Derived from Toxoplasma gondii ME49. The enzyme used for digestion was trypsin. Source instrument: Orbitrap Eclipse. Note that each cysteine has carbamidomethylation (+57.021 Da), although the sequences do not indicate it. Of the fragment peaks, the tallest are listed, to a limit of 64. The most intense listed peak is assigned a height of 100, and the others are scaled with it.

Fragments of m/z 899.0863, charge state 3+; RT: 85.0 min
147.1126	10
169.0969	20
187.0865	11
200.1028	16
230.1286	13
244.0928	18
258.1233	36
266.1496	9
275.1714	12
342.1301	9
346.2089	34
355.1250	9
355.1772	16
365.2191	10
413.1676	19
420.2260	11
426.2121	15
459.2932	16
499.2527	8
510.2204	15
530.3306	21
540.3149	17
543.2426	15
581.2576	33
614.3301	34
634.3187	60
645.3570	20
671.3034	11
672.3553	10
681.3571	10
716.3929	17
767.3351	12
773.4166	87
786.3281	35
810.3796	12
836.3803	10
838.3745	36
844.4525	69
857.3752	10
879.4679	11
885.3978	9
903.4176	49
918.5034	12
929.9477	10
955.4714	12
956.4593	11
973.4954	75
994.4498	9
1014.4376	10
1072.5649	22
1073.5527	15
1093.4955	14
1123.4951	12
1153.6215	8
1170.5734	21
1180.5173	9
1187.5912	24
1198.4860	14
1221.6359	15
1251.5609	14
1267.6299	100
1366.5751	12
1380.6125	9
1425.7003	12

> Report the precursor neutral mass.
The neutral mass is 2694.237 Da, from (m/z − 1.00728) × 3.

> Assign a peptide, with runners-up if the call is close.
AWPAPDEAPSASAEQDVEAGADALAQK 0.99

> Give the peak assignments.
y1 147.1126
y2 275.1714
y3 346.2089
y4 459.2932
y5 530.3306
y6 645.3570
y7 716.3929
y8 773.4166
y9 844.4525
y10 973.4954
y11 1072.5649
y12 1187.5912
b2 258.1233
b3 355.1772
b4 426.2121
b7 767.3351
b8 838.3745
b11 1093.4955
b12 1180.5173
b13 1251.5609
b14 1380.6125
y12-NH3 1170.5734
a2 230.1286
a8 810.3796
PA internal 169.0969
QD internal 244.0928
PAP internal 266.1496
PDE internal 342.1301
APDE internal 413.1676
PAPDE internal 510.2204
PSASAE internal 543.2426
PAPDEA internal 581.2576
Apparently also in the isolation window: AQVQLPPPPPQPPAPAVNTVAVSAPPAVPASTNEER, charge 4, m/z 899.47; its peaks: b2 200.1028, b5 540.3149, y8 903.4176, y12 1267.6299, y14 1425.7003